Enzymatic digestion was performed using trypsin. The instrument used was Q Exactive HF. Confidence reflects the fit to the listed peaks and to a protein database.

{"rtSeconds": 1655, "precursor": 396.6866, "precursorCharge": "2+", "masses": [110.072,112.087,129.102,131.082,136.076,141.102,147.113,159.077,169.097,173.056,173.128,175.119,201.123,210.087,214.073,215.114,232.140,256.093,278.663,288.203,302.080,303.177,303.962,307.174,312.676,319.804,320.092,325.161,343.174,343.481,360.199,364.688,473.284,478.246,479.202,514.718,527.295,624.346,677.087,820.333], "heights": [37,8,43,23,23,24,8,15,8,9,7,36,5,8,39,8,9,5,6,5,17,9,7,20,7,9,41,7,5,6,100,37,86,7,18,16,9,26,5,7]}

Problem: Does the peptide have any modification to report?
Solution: Yes, as follows: oxidation on M3.

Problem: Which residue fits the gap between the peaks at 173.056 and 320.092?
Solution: The step is 147.036; methionine (M) with oxidation has residue mass 147.035 and matches it.

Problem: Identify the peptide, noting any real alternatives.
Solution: DGM[+15.9949]LGAGR [high, 99%]

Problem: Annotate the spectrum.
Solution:
360.199: y4
473.284: y5
320.092: b3
364.688: precursor-CH4SO 2+
175.119: y1
302.080: b3-H2O
173.056: b2
232.140: y2
303.177: y3
112.087: Imm-R-NH3
215.114: y2-NH3
343.174: y4-NH3
256.093: b3-CH4SO

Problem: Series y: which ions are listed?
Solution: y1, y2, y3, y4 and y5.

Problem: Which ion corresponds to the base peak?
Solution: Identity of m/z 360.199: y4 - the last 4 residues (GAGR), charge 1+.

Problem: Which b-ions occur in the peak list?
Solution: b2 and b3.